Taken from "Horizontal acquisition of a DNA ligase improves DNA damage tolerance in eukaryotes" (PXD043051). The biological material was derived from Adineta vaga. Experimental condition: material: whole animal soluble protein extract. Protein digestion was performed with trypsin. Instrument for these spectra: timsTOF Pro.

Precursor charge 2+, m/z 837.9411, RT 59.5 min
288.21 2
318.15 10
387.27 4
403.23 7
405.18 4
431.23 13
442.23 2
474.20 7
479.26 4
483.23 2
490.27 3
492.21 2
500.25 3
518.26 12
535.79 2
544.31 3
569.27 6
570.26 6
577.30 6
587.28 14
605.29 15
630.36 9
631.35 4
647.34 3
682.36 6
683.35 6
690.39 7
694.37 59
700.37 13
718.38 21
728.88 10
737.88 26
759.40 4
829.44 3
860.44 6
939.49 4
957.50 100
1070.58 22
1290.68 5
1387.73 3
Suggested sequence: ISSPGYLPTEQDVLR, confident
Modified residues: none; Elemental formula: C74H119N19O25; Theoretical neutral mass: 1673.8625 Da; Intensity explained: 84%; Cleavages seen: 11 of 14; Order taken from the database: I1-S2, Q11-D12, L14-R15
Annotation:
288.21 2 y(2)
318.15 10 int. PGY
387.27 4 y(3)
403.23 7 n/a
405.18 4 int. SPGY
431.23 13 int. PGYL
442.23 2 b(5)
474.20 7 n/a
479.26 4 y(8)²⁺
483.23 2 n/a
490.27 3 n/a
492.21 2 n/a
500.25 3 n/a
518.26 12 n/a
535.79 2 y(9)²⁺
544.31 3 n/a
569.27 6 n/a
570.26 6 n/a
577.30 6 a(6)
587.28 14 b(6)-H2O
605.29 15 b(6)
630.36 9 y(5)
631.35 4 n/a
647.34 3 n/a
682.36 6 n/a
683.35 6 n/a
690.39 7 a(7)
694.37 59 y(12)²⁺
700.37 13 b(7)-H2O
718.38 21 b(7)
728.88 10 y(13)-H2O²⁺
737.88 26 y(13)²⁺
759.40 4 y(6)
829.44 3 p-NH3²⁺
860.44 6 y(7)
939.49 4 y(8)-H2O
957.50 100 y(8)
1070.58 22 y(9)
1290.68 5 y(11)
1387.73 3 y(12)